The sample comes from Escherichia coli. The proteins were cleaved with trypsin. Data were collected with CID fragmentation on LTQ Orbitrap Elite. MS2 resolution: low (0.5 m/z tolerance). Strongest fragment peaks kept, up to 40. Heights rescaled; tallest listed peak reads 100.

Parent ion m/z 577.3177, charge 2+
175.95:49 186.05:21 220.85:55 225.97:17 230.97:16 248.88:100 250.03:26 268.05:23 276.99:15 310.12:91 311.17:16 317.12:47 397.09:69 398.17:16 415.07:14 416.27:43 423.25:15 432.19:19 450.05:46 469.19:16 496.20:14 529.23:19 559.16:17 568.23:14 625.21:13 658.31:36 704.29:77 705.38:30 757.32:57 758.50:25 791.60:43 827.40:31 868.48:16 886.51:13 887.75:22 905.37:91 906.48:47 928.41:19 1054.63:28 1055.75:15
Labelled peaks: 230.97: b2-H2O, 248.88: b2, 310.12: y2, 423.25: y3, 432.19: b4-H2O, 450.05: b4, 568.23: precursor-H2O++, 704.29: y6, 705.38: y6 isotope, 905.37: y8, 906.48: y8 isotope
Top hit: FTNSPLAIYK (prob. 0.99)
Share of listed intensity explained: 41%
Cleavages seen: 4 of 9
Protein match: UDP-galactopyranose mutase (glf, P37747)
Species: Escherichia coli
Order taken from the database: F1-T2, N3-S4, P5-A7, Y9-K10